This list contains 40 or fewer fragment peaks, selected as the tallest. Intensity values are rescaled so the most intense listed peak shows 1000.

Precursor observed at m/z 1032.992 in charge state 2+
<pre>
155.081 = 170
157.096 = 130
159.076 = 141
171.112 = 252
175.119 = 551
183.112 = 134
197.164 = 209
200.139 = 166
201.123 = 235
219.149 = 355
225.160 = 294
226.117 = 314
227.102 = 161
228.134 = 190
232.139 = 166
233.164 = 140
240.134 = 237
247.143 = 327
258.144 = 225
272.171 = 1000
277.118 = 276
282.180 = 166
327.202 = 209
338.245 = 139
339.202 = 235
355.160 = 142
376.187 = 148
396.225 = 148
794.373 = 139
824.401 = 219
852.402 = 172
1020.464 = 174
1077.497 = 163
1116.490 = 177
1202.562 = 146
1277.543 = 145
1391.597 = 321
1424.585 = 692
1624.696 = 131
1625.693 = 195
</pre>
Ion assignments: {"175.119": "y_1 +R", "272.171": "y_2 +P", "794.373": "y_6", "1077.497": "y_8 +PE(cam)", "1391.597": "y_11 +PGC(cam)", "1625.693": "y_13 +SF", "157.096": "b_2 +GV", "327.202": "b_4 +LG", "240.134": "GLS-H2O internal", "258.144": "GLS internal"}
Leading candidate: GVLGLSFPGC(cam)PE(cam)TYEEPR
Posterior probability: 30%
Neutral mass: 2063.969 Da

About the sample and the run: The sample was digested using trypsin. Fragmentation = HCD.